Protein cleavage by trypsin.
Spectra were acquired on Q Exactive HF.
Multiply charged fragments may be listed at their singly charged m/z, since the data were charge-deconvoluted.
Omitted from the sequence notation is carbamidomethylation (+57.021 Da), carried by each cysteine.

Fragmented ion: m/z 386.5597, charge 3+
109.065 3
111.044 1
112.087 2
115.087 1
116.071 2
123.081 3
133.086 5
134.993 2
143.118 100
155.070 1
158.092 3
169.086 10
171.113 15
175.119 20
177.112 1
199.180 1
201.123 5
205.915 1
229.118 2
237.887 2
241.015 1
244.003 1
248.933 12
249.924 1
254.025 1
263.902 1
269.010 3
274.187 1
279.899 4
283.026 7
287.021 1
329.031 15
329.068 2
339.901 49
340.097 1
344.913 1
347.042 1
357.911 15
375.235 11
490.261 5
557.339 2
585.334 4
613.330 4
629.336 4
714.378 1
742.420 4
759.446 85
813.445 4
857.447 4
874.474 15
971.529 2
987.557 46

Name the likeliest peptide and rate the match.
GLLDIRDTVR
Confidence: almost certain, 99%
Alternative assignments: none close

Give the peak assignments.
143.12 a2 | 759.45 y6 | 987.56 y8 | 175.12 y1 | 171.11 b2 | 874.47 y7 | 375.24 y3 | 201.12 internal TV | 490.26 y4 | 742.42 y6-NH3 | 857.45 y7-NH3 | 629.34 y5-NH3 | 158.09 y1-NH3 | 229.12 internal LD | 112.09 imm. R-NH3 | 274.19 y2